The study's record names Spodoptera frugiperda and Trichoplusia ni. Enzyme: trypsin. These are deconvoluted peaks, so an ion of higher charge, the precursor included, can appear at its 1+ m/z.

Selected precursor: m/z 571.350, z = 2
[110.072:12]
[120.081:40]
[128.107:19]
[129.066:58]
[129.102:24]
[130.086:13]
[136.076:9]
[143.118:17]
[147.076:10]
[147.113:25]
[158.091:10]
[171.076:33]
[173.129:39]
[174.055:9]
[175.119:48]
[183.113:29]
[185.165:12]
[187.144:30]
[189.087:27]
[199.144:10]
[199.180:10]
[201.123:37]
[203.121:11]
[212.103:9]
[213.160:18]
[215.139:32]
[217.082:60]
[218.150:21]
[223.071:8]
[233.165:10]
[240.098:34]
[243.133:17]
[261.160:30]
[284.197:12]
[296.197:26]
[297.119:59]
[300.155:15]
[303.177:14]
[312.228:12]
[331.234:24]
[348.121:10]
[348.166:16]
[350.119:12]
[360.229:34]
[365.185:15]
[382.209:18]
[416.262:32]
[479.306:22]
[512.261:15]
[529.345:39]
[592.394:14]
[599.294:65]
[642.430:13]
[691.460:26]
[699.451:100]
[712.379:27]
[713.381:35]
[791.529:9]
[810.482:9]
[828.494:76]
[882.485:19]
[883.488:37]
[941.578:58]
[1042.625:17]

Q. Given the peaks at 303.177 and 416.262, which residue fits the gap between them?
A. Here the gap is 113.085, a match for leucine or isoleucine (L/I) with its residue mass of 113.084.

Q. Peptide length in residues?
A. 11 residues.

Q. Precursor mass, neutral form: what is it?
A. M = (m/z − 1.00728) × 2 = 1140.685 Da.

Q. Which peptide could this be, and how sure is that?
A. VTLEGLILAGR
How sure: confident, 99%

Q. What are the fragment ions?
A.
* 175.12 = y1
* 303.18 = y3
* 416.26 = y4
* 529.35 = y5
* 642.43 = y6
* 699.45 = y7
* 828.49 = y8
* 941.58 = y9
* 1042.63 = y10
* 201.12 = b2
* 158.09 = y1-NH3
* 810.48 = y8-H2O
* 183.11 = b2-H2O
* 296.20 = b3-H2O
* 173.13 = a2
* 284.20 = internal GLI
* 300.16 = internal LEG

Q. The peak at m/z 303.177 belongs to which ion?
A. m/z 303.177 corresponds to y3, i.e. the last 3 residues (AGR), charge 1+.

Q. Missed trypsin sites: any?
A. Count: 0.

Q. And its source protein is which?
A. PAX3- and PAX7-binding protein 1 (LOC118262638, A0A9R0DUF7, Spodoptera frugiperda), residues 123 to 133 (not unique: other genes encoding it, 1).

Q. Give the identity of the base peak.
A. Peak at m/z 699.451, assigned y7: the last 7 residues (GLILAGR), charge 1+.